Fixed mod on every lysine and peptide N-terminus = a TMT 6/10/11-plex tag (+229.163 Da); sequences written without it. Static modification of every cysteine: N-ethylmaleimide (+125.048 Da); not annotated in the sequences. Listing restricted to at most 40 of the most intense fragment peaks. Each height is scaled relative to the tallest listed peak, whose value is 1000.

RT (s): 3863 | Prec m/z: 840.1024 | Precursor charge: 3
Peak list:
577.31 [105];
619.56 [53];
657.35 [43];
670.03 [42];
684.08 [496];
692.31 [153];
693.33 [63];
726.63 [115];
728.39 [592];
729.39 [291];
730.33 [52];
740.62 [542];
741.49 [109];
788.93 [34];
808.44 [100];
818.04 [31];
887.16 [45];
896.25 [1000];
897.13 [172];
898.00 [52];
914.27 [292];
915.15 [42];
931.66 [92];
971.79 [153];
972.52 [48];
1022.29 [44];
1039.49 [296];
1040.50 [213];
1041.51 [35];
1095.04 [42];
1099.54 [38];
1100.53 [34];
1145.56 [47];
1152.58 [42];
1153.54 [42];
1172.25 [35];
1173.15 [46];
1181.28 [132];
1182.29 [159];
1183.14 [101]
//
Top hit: TMDDMGKEIPVDAPWQAR
Assignment confidence: 0.99
Other contenders: none found
Mods: only the fixed ones
Elemental formula: C104[13C]8H178N26[15N]2O33S2
Calculated monoisotopic mass: 2517.2762 Da
Mass error: +3.7 ppm
Explained intensity: 74%
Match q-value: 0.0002
Protein's organism: Mus musculus
Ions assigned: 577.31 b3, 619.56 b7²⁺, 657.35 y5, 684.08 b8²⁺, 692.31 b4, 693.33 b4 13C, 728.39 y6, 729.39 y6 13C, 740.62 b9²⁺, 788.93 b10²⁺, 896.25 b12²⁺, 914.27 y14²⁺, 931.66 b13²⁺, 971.79 y15²⁺, 1039.49 y9, 1040.50 y9 13C, 1152.58 y10

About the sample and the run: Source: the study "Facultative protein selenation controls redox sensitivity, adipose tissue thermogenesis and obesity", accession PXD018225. organism=Mus musculus. Digestion of the proteins employed trypsin. Which instrument and fragmentation? LTQ Orbitrap Velos and CID. Low-resolution MS/MS; allow 0.5 m/z on fragment masses.